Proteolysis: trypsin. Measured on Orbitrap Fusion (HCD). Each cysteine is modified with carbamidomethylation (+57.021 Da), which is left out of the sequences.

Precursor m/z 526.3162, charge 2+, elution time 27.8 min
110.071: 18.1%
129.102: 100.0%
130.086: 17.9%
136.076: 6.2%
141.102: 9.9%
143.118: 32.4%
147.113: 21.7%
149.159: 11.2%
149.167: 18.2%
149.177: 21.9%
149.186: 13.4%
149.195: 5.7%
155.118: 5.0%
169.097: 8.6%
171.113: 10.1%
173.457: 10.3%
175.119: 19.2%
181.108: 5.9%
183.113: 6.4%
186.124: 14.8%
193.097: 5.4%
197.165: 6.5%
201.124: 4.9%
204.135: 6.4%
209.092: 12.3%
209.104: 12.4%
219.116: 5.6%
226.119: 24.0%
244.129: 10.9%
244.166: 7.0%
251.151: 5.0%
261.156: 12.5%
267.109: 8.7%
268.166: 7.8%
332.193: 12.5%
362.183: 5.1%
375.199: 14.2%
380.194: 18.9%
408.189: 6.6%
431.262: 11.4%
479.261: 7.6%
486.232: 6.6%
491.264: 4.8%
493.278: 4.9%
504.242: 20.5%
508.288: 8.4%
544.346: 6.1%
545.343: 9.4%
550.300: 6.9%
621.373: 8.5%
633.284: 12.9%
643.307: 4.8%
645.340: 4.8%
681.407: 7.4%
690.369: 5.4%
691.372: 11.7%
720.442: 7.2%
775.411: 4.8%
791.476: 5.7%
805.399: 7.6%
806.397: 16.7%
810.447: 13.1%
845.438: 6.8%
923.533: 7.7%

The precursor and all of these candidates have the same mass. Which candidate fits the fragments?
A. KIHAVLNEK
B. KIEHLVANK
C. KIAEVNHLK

Option: B; peptide: KIEHLVANK. Matched b and y ion counts: 3 for A, 12 for B and 3 for C.

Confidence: 0.99
Labelled peaks:
110.071 imm. H
129.102 y1-H2O
130.086 y1-NH3
147.113 y1
244.129 y2-NH3
261.156 y2
332.193 y3
362.183 internal IEH-H2O
380.194 internal IEH
431.262 y4
479.261 internal EHLV
491.264 b4-NH3
493.278 internal IEHL
508.288 b4
544.346 y5
621.373 b5
681.407 y6
720.442 b6
791.476 b7
810.447 y7
923.533 y8